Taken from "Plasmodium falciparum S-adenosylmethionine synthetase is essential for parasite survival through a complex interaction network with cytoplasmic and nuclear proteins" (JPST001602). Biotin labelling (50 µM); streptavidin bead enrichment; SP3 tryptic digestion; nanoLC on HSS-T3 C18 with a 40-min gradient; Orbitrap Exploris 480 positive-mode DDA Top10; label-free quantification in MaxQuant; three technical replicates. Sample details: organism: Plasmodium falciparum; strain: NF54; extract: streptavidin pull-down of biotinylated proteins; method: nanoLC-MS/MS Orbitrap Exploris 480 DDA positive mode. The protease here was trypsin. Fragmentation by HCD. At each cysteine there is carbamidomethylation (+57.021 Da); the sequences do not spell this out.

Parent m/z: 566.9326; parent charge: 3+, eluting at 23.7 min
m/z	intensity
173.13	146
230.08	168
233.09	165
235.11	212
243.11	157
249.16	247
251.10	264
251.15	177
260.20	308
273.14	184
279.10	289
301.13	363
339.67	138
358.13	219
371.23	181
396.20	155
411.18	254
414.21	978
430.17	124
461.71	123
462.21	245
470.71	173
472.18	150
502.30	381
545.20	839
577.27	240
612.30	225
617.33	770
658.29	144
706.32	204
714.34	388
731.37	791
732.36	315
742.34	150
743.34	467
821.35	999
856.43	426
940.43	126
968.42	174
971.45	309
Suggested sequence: YIHYEDFNDNQIK (very high, 98%)
Chemical formula: C77H107N19O25
Theoretical neutral mass: 1697.7686 Da
Error: +4.4 ppm
Matched intensity: 69%
Bonds covered: 8 of 12
Measured neutral mass: 1697.776 Da
Order taken from the database: Y1-H3, N10-Q11, I12-K13
Fragment matches:
260.20: y2
502.30: y4
617.33: y5
731.37: y6
414.21: b3
577.27: b4
706.32: b5
821.35: b6
411.18: b6 2+
968.42: b7
371.23: y3-NH3
714.34: y6-NH3
396.20: b3-H2O
249.16: a2
940.43: a7
230.08: internal-ND
243.11: internal-NQ
251.15: internal-IH
273.14: internal-HY-CO
301.13: internal-HY
358.13: internal-DNQ
430.17: internal-HYE
472.18: internal-NDNQ
545.20: internal-HYED
Probable second peptide in the scan: YDIMNTSYK (2+), giving b2 279.10, y5 612.30, y6 743.34, y7 856.43, y8 971.45